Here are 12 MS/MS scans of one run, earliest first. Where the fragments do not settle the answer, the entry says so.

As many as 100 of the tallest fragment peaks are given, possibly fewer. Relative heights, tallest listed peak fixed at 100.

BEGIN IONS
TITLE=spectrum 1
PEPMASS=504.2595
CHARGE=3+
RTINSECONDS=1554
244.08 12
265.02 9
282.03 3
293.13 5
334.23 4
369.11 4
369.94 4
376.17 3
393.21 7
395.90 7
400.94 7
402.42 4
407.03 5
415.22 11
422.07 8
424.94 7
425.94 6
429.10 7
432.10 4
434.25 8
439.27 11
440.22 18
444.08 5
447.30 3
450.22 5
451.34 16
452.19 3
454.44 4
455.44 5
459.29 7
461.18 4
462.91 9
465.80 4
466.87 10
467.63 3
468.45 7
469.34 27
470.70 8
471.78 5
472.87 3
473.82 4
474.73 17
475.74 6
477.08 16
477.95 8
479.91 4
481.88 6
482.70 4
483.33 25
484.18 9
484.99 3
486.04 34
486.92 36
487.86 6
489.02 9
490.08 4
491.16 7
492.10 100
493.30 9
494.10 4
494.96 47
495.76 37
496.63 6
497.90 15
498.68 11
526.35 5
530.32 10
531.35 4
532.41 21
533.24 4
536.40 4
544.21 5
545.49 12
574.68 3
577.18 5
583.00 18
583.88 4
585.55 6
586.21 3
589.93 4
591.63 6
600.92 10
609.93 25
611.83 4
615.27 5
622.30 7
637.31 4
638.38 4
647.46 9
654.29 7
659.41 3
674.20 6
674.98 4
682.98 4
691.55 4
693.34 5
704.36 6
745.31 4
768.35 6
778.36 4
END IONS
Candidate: YEEHTIAHAIQAK
Certainty: 0.98
Precursor error: -0.6 ppm | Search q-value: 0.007 | Precursor neutral mass: 1509.757 Da
Fragment annotation: 265.02 [a2], 293.13 [b2], 422.07 [b3], 459.29 [y4], 477.08 [y9²⁺], 530.32 [y5], 531.35 [y5+i], 545.49 [y10²⁺], 609.93 [y11²⁺], 647.46 [b11²⁺]

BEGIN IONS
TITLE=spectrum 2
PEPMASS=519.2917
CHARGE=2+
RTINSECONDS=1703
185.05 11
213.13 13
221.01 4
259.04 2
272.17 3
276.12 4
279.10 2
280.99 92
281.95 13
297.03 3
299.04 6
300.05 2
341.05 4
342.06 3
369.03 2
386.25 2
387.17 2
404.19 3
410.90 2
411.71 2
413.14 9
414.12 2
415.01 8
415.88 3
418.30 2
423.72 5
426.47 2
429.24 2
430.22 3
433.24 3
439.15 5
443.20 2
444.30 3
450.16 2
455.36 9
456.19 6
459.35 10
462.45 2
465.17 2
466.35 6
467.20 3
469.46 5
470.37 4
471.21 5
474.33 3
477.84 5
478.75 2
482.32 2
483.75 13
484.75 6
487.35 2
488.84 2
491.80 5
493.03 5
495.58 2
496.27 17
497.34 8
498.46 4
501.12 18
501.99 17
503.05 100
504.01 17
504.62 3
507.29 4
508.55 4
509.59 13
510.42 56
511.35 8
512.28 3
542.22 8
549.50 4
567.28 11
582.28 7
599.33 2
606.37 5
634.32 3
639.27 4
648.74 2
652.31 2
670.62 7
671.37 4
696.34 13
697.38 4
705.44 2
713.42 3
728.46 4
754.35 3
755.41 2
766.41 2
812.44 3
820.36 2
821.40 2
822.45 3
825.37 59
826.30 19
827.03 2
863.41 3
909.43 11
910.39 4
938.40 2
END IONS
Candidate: VIAGDPVNPR
Certainty: 0.60
Lower-ranked matches: VLAGDPVNPR (prob. 0.25)
Precursor neutral mass: 1036.569 Da
Fragment annotation, taking the likeliest candidate: 185.05 [a2], 213.13 [b2], 272.17 [y2], 386.25 [y3], 413.14 [y8²⁺], 510.42 [p-H2O²⁺], 582.28 [y5], 634.32 [b7-H2O], 652.31 [b7], 754.35 [y7], 766.41 [b8], 825.37 [y8], 826.30 [y8+i], 863.41 [b9]

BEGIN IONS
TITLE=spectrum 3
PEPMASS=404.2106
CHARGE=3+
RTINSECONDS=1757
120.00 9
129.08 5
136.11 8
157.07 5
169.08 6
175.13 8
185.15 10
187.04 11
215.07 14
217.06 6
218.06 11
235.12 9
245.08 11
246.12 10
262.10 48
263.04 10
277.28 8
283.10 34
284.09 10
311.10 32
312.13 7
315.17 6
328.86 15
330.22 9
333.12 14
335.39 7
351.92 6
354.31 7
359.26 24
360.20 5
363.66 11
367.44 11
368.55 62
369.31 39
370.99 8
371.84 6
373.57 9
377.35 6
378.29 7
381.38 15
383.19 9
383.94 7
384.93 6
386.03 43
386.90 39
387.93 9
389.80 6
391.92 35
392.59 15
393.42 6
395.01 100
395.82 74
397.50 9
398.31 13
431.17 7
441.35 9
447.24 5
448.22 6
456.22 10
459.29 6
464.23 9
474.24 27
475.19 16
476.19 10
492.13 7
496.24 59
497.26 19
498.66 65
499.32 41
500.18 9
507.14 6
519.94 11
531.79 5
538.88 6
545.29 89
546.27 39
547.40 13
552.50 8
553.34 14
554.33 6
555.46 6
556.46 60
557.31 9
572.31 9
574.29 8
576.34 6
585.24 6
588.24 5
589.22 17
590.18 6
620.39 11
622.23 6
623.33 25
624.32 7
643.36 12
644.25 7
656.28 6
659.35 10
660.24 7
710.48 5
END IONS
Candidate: VDDVINVSGHR
Certainty: 0.98
Precursor error: -0.2 ppm | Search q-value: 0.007 | Precursor neutral mass: 1209.610 Da
Fragment annotation: 175.13 [y1], 187.04 [a2], 215.07 [b2], 328.86 [b6²⁺], 330.22 [b3], 391.92 [y7²⁺], 398.31 [p-H2O³⁺], 441.35 [y8²⁺ or b9-H2O²⁺], 456.22 [y4], 498.66 [y9²⁺], 556.46 [y10²⁺], 656.28 [b6]

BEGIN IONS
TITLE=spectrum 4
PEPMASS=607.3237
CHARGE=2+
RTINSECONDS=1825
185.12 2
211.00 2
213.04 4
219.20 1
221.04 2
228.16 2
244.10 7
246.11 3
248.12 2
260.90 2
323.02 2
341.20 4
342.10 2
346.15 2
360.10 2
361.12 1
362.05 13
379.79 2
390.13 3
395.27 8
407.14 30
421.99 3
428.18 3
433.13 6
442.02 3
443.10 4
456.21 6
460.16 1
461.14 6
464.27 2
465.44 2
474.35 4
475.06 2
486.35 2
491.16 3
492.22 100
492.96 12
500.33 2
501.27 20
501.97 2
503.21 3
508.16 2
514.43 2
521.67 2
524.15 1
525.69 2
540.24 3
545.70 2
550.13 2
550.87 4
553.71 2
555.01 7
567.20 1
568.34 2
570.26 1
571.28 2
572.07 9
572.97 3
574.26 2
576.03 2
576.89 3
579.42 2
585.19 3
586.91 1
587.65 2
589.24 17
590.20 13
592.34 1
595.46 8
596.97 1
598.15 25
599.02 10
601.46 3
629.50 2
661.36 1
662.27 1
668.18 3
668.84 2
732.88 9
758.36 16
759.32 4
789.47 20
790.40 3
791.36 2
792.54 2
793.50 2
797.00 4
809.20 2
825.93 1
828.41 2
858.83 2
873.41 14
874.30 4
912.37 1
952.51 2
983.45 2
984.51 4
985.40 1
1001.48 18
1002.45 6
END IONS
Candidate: IVQDPSALQDK
Certainty: 0.99
Precursor error: -1.8 ppm | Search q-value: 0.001 | Precursor neutral mass: 1212.633 Da
Fragment annotation: 185.12 [a2], 213.04 [b2], 244.10 [y2-H2O], 341.20 [b3], 390.13 [y3], 456.21 [b4], 492.22 [y9-H2O²⁺], 501.27 [y9²⁺], 503.21 [y4], 574.26 [y5], 598.15 [p-H2O²⁺], 758.36 [y7], 759.32 [y7+i], 873.41 [y8], 874.30 [y8+i], 952.51 [b9], 984.51 [y9-NH3], 985.40 [y9-NH3+i], 1001.48 [y9], 1002.45 [y9+i]

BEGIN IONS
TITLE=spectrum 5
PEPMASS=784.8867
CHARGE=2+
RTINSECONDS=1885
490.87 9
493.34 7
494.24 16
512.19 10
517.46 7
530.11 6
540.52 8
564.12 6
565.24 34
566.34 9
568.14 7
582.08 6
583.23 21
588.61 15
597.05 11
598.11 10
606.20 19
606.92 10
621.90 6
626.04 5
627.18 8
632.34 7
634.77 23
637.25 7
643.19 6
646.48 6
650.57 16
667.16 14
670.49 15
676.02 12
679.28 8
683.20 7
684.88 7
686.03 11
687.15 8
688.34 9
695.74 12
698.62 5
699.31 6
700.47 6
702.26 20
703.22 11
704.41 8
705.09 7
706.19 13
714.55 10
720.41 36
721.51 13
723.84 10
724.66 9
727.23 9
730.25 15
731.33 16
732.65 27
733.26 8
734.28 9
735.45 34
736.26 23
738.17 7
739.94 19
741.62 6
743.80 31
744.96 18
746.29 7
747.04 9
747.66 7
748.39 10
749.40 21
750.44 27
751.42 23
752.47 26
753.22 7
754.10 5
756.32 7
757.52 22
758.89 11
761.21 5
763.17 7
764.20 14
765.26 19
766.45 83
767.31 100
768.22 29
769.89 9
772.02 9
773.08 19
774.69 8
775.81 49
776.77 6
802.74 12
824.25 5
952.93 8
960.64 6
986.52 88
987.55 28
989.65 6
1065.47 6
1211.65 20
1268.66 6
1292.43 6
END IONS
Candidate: ASAAGPGAPEGAAVDATR
Certainty: 0.90
Precursor error: -0.1 ppm | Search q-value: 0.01 | Precursor neutral mass: 1567.759 Da
Fragment annotation: 494.24 [b7-H2O], 512.19 [b7], 565.24 [b8-H2O], 566.34 [b8-H2O+i], 583.23 [b8], 632.34 [y6], 670.49 [y15²⁺], 749.40 [y17²⁺], 775.81 [p-H2O²⁺], 986.52 [y10], 987.55 [y10+i], 1211.65 [y13], 1268.66 [y14]

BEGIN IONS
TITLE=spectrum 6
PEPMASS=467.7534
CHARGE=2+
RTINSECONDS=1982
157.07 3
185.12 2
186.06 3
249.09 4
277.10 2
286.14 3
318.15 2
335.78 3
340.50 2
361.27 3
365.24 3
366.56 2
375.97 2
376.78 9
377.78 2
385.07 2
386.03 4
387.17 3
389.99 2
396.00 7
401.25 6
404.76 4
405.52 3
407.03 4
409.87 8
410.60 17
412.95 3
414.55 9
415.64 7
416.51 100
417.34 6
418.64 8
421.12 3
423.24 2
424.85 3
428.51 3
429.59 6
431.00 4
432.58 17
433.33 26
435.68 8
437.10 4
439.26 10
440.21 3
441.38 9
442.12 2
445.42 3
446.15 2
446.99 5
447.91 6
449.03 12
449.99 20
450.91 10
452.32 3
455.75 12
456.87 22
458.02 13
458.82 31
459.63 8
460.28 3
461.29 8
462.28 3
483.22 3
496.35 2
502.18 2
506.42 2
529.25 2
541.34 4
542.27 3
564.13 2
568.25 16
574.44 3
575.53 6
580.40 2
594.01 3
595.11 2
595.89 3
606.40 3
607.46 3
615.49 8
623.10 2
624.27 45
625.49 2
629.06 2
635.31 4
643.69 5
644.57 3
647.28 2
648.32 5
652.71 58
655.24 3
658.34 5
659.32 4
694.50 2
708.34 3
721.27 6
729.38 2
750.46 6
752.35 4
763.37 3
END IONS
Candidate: unidentified
Precursor neutral mass: 933.492 Da

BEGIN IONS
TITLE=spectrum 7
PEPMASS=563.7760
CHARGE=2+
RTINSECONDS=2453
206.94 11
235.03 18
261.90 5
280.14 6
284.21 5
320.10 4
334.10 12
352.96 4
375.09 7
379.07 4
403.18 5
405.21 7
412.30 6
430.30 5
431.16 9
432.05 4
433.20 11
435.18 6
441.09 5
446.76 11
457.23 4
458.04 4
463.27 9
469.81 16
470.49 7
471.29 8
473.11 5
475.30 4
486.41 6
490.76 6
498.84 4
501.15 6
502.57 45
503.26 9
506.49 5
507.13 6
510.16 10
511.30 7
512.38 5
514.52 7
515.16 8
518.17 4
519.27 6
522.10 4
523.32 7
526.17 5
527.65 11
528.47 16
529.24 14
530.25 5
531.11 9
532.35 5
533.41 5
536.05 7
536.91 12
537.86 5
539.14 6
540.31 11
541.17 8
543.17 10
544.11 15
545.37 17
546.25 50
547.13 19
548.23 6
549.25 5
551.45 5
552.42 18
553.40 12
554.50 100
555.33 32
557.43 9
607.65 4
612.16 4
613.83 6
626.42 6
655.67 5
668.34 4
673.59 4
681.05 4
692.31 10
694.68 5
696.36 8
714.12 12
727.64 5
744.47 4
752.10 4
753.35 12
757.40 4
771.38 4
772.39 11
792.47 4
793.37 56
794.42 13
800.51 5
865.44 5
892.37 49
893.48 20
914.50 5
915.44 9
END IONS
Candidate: AYVTEGMLDK
Certainty: 0.80
Precursor neutral mass: 1125.537 Da
Fragment annotation: 206.94 [a2], 235.03 [b2], 334.10 [b3], 375.09 [y3], 435.18 [b4], 446.76 [y8²⁺], 528.47 [y9²⁺], 546.25 [b5-H2O or y5-NH3], 554.50 [p-H2O²⁺], 692.31 [y6], 793.37 [y7], 794.42 [y7+i], 865.44 [b8], 892.37 [y8], 893.48 [y8+i]

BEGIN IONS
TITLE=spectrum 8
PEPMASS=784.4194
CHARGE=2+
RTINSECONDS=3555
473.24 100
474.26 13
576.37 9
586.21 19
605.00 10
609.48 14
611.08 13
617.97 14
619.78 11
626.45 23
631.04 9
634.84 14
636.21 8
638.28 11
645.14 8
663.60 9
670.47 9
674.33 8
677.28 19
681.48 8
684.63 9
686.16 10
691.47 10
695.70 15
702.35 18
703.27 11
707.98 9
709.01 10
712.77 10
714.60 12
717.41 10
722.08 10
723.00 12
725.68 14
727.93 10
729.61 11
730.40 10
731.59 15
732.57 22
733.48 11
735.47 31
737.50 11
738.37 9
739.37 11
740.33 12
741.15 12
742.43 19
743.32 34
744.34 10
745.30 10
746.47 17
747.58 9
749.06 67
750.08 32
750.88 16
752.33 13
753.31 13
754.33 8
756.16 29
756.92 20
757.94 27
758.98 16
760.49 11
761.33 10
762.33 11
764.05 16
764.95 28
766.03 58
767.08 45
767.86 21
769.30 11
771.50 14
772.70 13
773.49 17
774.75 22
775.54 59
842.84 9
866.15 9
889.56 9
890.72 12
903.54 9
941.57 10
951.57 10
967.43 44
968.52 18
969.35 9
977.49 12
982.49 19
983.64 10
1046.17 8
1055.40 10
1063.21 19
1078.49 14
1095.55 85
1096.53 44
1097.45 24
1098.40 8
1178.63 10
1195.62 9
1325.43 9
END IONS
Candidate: unassigned
Precursor neutral mass: 1566.824 Da

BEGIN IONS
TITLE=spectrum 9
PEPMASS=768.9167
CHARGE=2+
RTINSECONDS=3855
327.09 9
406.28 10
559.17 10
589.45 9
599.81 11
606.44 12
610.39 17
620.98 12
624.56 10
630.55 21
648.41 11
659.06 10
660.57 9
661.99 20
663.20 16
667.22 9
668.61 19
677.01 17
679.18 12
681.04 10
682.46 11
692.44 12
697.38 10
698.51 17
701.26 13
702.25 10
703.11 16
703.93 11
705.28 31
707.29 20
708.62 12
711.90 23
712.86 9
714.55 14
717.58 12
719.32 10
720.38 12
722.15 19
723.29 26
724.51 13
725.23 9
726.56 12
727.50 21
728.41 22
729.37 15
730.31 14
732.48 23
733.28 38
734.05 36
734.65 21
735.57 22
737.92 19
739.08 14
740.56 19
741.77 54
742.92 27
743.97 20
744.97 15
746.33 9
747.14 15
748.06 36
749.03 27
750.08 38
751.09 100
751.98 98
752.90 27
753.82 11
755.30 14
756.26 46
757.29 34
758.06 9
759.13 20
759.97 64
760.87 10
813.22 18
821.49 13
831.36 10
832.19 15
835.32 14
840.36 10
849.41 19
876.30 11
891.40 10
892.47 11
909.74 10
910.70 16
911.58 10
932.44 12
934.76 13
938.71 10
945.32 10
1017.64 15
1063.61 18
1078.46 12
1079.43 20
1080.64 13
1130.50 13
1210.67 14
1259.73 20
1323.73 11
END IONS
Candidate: NVLFTSDAALLTSGK
Certainty: 0.35
Precursor neutral mass: 1535.819 Da
Fragment annotation: 327.09 [b3], 759.97 [p-H2O²⁺], 831.36 [b8-NH3], 1063.61 [y11], 1210.67 [y12], 1323.73 [y13]

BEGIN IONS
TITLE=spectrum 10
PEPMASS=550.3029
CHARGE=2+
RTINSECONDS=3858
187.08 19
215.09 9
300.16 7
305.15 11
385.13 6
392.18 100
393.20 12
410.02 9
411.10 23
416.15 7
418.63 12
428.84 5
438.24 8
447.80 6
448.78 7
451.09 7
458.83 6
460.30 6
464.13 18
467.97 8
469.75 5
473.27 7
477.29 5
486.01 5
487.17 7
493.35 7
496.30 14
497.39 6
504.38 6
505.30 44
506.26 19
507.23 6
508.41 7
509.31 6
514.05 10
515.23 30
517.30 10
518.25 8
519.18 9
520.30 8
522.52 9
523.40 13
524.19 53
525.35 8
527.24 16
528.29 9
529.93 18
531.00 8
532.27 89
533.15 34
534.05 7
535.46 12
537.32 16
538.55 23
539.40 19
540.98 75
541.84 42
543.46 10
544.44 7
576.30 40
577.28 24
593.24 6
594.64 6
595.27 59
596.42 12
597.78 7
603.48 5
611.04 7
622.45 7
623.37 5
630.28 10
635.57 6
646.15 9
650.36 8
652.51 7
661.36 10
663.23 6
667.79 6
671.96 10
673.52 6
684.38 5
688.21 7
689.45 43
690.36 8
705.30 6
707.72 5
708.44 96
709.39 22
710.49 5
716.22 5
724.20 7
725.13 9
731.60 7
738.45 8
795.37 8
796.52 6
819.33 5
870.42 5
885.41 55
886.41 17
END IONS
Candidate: (-17.03)-QLGELAISTGK
Certainty: 0.98
Precursor error: -0.8 ppm | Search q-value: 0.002 | Precursor neutral mass: 1098.591 Da
Fragment annotation: 187.08 [y2-NH3], 305.15 [y3], 392.18 [y4], 411.10 [b4], 505.30 [y5], 524.19 [b5], 525.35 [b5+i], 540.98 [p-H2O²⁺], 576.30 [y6], 595.27 [b6], 596.42 [b6+i], 689.45 [y7], 708.44 [b7], 709.39 [b7+i], 795.37 [b8]

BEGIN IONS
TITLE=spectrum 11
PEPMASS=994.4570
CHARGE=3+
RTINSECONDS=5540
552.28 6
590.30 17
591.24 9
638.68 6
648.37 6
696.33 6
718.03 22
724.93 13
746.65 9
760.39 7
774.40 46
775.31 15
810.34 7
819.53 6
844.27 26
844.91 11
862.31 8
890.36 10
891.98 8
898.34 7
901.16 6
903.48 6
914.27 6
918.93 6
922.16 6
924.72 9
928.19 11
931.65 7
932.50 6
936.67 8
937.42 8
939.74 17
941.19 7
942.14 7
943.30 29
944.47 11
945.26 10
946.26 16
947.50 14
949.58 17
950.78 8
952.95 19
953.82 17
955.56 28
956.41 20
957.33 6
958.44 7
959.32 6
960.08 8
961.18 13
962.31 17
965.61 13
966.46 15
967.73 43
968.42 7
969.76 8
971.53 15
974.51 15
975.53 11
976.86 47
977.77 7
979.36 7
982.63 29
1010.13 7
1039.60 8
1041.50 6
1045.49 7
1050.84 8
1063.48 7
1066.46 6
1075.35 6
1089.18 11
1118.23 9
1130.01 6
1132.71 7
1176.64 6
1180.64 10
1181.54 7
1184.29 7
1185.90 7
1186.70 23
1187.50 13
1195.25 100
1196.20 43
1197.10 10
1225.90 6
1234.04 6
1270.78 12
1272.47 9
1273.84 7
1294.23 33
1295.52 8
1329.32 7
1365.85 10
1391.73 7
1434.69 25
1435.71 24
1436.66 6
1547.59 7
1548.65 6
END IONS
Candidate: unassigned
Precursor neutral mass: 2980.349 Da

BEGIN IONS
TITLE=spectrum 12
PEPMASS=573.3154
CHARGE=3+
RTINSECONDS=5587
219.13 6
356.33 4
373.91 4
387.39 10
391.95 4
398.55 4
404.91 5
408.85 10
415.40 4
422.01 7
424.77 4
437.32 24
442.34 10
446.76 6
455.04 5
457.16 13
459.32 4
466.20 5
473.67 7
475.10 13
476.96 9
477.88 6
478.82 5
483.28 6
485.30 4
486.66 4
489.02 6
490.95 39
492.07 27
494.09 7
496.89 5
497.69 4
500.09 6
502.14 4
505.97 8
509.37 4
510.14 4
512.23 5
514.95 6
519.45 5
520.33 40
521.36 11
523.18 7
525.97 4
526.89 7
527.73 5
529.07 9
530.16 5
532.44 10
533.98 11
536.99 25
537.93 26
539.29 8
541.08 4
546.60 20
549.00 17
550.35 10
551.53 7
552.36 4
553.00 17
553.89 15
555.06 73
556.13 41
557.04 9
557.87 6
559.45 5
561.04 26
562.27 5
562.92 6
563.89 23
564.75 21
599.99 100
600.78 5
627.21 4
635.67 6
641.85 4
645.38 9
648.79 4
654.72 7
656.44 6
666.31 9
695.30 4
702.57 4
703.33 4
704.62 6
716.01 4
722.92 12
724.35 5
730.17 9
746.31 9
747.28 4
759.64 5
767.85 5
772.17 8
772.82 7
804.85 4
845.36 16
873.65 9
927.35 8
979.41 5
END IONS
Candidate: GAMFLPEVPFEILVR
Certainty: 0.90
Precursor error: -1.7 ppm | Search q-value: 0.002 | Precursor neutral mass: 1716.924 Da
Fragment annotation: 387.39 [y3], 437.32 [y7²⁺], 520.33 [b5], 521.36 [b5+i], 599.99 [y10²⁺], 666.31 [b12²⁺], 722.92 [b13²⁺], 730.17 [y12²⁺], 746.31 [b7], 747.28 [b7+i], 845.36 [b8], 873.65 [y7]

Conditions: Enzymatic digestion was performed using trypsin. MS/MS fragmentation: CID. MS2 resolution: low (0.5 m/z tolerance).